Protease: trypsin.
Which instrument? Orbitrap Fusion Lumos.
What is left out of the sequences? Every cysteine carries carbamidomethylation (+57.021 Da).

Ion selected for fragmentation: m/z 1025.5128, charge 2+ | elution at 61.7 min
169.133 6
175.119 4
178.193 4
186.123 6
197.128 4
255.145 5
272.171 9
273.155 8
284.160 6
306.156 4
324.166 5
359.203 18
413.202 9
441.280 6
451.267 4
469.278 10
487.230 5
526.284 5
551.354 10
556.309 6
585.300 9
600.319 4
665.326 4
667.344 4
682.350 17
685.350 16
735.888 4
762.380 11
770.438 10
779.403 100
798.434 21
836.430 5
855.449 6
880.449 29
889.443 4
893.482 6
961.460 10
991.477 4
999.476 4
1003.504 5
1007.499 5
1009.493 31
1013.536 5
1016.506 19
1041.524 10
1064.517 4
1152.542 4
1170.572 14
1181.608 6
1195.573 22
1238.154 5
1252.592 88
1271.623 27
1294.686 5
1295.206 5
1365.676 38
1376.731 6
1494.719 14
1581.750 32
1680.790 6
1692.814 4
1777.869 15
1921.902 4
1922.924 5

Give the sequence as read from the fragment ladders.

From precursor m/z 1025.5128 and charge 2+, the neutral mass comes to 2049.011 Da.

For the y series, read from the C-terminus and start from water plus a proton (19.018):
y1 175.119: +156.101 = R
y2 272.171: +97.052 = P
y3 359.203: +87.032 = S
y5 585.300: +226.097 = possibly E + P (order not shown)
y6 682.350: +97.050 = P
y7 779.403: +97.053 = P
y8 880.449: +101.046 = T
y9 1009.493: +129.044 = E
y10 1195.573: +186.080 = W
y11 1252.592: +57.019 = G
y12 1365.676: +113.084 = L/I
y13 1494.719: +129.043 = E
y14 1581.750: +87.031 = S
y16 1777.869: +196.119 = possibly P + V (order not shown)
From the last y ion to the whole peptide (MH+): 272.15 = a gap that this step does not resolve

Starting from a proton (1.007), the b series reads from the N-terminus:
b2 186.123: +185.116 = possibly G + K (order not shown)
b3 273.155: +87.032 = S
b5 469.278: +196.123 = possibly P + V (order not shown)
b6 556.309: +87.031 = S
b7 685.350: +129.041 = E
b8 798.434: +113.084 = L/I
b9 855.449: +57.015 = G
b10 1041.524: +186.075 = W
b11 1170.572: +129.048 = E
b12 1271.623: +101.051 = T

Putting the steps together: [185.116 Da]S[196.123 Da]SELGWETPP[226.097 Da]SPR. This is not a full sequence. L = Leu or Ile.

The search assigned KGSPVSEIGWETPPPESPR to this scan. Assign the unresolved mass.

185.116 = KG (calculated 185.116)
196.123 = PV (calculated 196.121)
226.097 = PE (calculated 226.095)
Its calculated mass is 2049.017 Da, and the precursor gives 2049.011.

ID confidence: secure
Matched peaks:
* 169.133 = int PV-CO
* 175.119 = y(1)
* 186.123 = b(2)
* 197.128 = int PV
* 255.145 = b(3)-H2O
* 272.171 = y(2)
* 273.155 = b(3)
* 284.160 = int SPV
* 359.203 = y(3)
* 413.202 = int PVSE
* 441.280 = a(5)
* 451.267 = b(5)-H2O
* 469.278 = b(5)
* 526.284 = int PVSEI
* 556.309 = b(6)
* 585.300 = y(5)
* 665.326 = y(6)-NH3
* 667.344 = b(7)-H2O
* 682.350 = y(6)
* 685.350 = b(7)
* 762.380 = y(7)-NH3
* 770.438 = a(8)
* 779.403 = y(7)
* 798.434 = b(8)
* 855.449 = b(9)
* 880.449 = y(8)
* 889.443 = y(16)^2
* 961.460 = y(18)^2
* 991.477 = y(9)-H2O
* 1009.493 = y(9)
* 1013.536 = a(10)
* 1016.506 = prec-H2O^2
* 1041.524 = b(10)
* 1170.572 = b(11)
* 1195.573 = y(10)
* 1252.592 = y(11)
* 1271.623 = b(12)
* 1365.676 = y(12)
* 1494.719 = y(13)
* 1581.750 = y(14)
* 1777.869 = y(16)